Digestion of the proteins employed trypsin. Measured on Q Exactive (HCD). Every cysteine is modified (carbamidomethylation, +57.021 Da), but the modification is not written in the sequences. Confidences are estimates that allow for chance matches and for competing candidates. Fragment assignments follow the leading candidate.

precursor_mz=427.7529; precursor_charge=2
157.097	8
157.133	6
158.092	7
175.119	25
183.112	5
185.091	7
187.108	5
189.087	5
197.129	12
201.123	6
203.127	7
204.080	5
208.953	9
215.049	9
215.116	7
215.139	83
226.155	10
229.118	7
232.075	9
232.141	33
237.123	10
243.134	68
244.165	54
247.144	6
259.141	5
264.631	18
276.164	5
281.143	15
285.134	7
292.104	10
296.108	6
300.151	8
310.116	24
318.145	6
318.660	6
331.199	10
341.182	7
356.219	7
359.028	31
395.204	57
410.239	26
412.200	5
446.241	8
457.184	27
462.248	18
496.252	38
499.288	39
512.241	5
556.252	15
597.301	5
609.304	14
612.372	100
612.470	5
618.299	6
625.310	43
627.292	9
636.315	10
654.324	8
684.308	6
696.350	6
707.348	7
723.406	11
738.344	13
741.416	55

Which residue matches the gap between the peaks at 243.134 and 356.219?
It works out to 113.085, which fits leucine or isoleucine (L/I) (residue mass 113.084).

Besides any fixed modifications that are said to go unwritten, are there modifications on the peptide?
No.

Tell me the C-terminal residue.
Lysine, written K.

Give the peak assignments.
{"internal PS-CO": 157.097, "internal PS": 185.091, "a(2)": 215.139, "y(2)-H2O": 226.155, "b(2)": 243.134, "y(2)": 244.165, "y(3)": 331.199, "b(3)": 356.219, "y(4)-H2O": 410.239, "y(5)": 499.288, "y(6)": 612.372, "y(7)-H2O": 723.406, "y(7)": 741.416}

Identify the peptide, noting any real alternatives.
  IEIAPSPK	very strong, 98%

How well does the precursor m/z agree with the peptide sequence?
The m/z should be 427.7527 in theory, so the error is +0.4 ppm.

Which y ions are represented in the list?
y2, y3, y5, y6 and y7.

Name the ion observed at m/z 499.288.
m/z 499.288 represents y(5), namely the last 5 residues (APSPK), charge 1+.

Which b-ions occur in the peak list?
b2 and b3.